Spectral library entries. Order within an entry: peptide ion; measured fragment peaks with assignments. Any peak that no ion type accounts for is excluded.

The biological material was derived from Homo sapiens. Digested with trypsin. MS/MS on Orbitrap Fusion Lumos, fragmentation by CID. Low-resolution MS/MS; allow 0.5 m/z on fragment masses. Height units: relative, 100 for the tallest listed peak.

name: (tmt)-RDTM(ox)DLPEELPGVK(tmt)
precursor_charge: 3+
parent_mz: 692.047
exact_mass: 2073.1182
peaks:
  - [629.46, 100, "y(4)"]
  - [723.46, 95, "b(10)(2+)"]
  - [666.95, 47, "b(9)(2+)"]
  - [432.80, 29, "b(5)(2+)"]
  - [315.25, 15, "y(4)(2+)"]
  - [1210.73, 12, "y(9)"]
  - [532.42, 12, "y(3)"]
  - [602.37, 11, "b(3) or b(8)(2+)"]
  - [376.28, 10, "y(1)"]
  - [489.29, 9, "b(6)(2+)"]
  - [742.54, 9, "y(5)"]
  - [1445.77, 9, "b(10)"]
  - [1097.70, 8, "y(8)"]
  - [977.53, 8, "b(6)"]
  - [630.45, 7, "y(4) isotope"]
  - [864.51, 6, "b(5)"]
  - [800.50, 6, "b(12)(2+)"]
  - [475.38, 5, "y(2)"]
  - [850.03, 5, "b(13)(2+)"]
  - [549.37, 5, "y(8)(2+)"]
  - [771.97, 4, "b(11)(2+)"]
  - [871.54, 4, "y(6)"]
  - [714.37, 3, "b(10)-H2O(2+)"]
  - [501.37, 3, "b(2)"]
  - [657.90, 2, "b(9)-H2O(2+)"]
  - [605.78, 2, "y(9)(2+)"]
  - [1446.70, 2, "b(10) isotope"]
  - [1332.75, 2, "b(9)"]
  - [1211.68, 2, "y(9) isotope"]
  - [1000.65, 1, "y(7)"]
Reliability: 0.99

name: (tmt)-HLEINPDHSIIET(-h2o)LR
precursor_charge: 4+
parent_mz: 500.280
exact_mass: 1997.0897
peaks:
  - [419.06, 100, "b(5)(2+)"]
  - [582.08, 66, "y(10)(2+)"]
  - [305.31, 66, "b(3)(2+)"]
  - [639.27, 64, "y(11)(2+)"]
  - [425.19, 57, "b(9)(3+)"]
  - [396.14, 45, "b(8)(3+)"]
  - [367.27, 44, "b(1)"]
  - [613.44, 40, "y(5)"]
  - [609.41, 38, "b(3)"]
  - [361.94, 34, "b(4)(2+)"]
  - [371.29, 31, "y(3)"]
  - [476.05, 28, "y(8)(2+)"]
  - [462.82, 24, "b(10)(3+)"]
  - [524.98, 22, "b(7)(2+)"]
  - [614.44, 20, "y(5) isotope"]
  - [610.40, 20, "b(3) isotope"]
  - [726.50, 17, "y(6)"]
  - [693.73, 17, "b(10)(2+)"]
  - [695.42, 17, "y(12)(2+)"]
  - [813.49, 16, "y(7)"]
  - [571.36, 16, "b(13)(3+)"]
  - [480.33, 15, "b(2)"]
  - [288.26, 13, "y(2)"]
  - [368.26, 13, "b(1) isotope"]
  - [372.30, 11, "y(3) isotope"]
  - [593.53, 10, "b(8)(2+)"]
  - [722.50, 8, "b(4)"]
  - [175.12, 7, "y(1)"]
Reliability: 0.85
Runners-up: (tmt)-HLEINPDHSIIE(-h2o)TLR (0.05)

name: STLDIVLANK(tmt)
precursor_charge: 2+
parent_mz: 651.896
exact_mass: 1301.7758
peaks:
  - [490.41, 100, "y(2)"]
  - [561.46, 89, "y(3)"]
  - [643.12, 67, "p-H2O(2+)"]
  - [674.54, 63, "y(4)"]
  - [813.56, 42, "b(8)"]
  - [629.45, 41, "b(6)"]
  - [773.64, 39, "y(5)"]
  - [742.57, 39, "b(7)"]
  - [376.31, 34, "y(1)"]
  - [795.51, 27, "b(8)-H2O"]
  - [724.51, 25, "b(7)-H2O"]
  - [611.43, 21, "b(6)-H2O"]
  - [530.40, 18, "b(5)"]
  - [927.59, 13, "b(9)"]
  - [512.36, 11, "b(5)-H2O"]
  - [630.63, 9, "b(6) isotope"]
  - [387.50, 9, "y(5)(2+)"]
  - [910.56, 8, "b(9)-NH3"]
  - [473.40, 7, "y(2)-NH3"]
  - [558.03, 7, "y(8)(2+)"]
  - [544.37, 6, "y(3)-NH3"]
  - [501.54, 6, "y(7)(2+)"]
  - [814.51, 6, "b(8) isotope"]
  - [886.62, 5, "y(6)"]
  - [714.50, 5, "a(7)"]
  - [417.28, 4, "b(4)"]
  - [743.66, 4, "b(7) isotope"]
  - [601.48, 4, "a(6)"]
  - [774.55, 4, "y(5) isotope"]
Reliability: 0.99